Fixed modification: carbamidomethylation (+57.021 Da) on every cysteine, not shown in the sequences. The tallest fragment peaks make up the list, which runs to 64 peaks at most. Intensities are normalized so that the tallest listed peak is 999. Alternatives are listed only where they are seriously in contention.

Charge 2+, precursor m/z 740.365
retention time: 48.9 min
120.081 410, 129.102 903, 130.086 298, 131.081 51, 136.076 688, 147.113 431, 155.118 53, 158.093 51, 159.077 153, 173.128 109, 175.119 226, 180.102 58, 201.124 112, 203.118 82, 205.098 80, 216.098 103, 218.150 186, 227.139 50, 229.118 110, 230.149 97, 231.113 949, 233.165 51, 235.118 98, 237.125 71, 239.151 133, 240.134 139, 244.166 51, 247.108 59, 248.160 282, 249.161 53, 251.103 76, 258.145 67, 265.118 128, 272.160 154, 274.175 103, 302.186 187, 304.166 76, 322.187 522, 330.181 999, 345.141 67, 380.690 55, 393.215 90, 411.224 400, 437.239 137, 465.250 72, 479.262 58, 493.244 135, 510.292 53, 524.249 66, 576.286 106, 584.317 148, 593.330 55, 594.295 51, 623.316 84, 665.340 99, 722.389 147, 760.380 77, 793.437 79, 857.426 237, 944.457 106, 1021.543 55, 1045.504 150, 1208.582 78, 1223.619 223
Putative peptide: TGLYTSPHVSDFR
Assignment confidence: confident, 99%
Mods: none
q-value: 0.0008
Protein match: Dihydrofolate synthase/folylpolyglutamate synthase (TDE_1084, Q73NR8)
Species: Treponema denticola
Neutral mass: 1478.715 Da
Residues whose order the peaks leave open: T1-G2, S6-P7, S10-D11
Peak labels: 120.08 imm(F), 131.08 a2, 136.08 imm(Y), 158.09 y1-NH3, 159.08 b2, 175.12 y1, 244.17 a3, 272.16 b3, 322.19 y2, 380.69 y6(2+), 524.25 y4, 760.38 y6, 857.43 b8, 944.46 y8, 1045.50 y9, 1208.58 y10

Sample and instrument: The biological material was derived from Treponema denticola ATCC 35405. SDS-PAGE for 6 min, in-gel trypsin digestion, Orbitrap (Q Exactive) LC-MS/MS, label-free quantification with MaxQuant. Experimental condition: strain: ATCC 35405. The proteins were cleaved with trypsin. Measured on Q Exactive.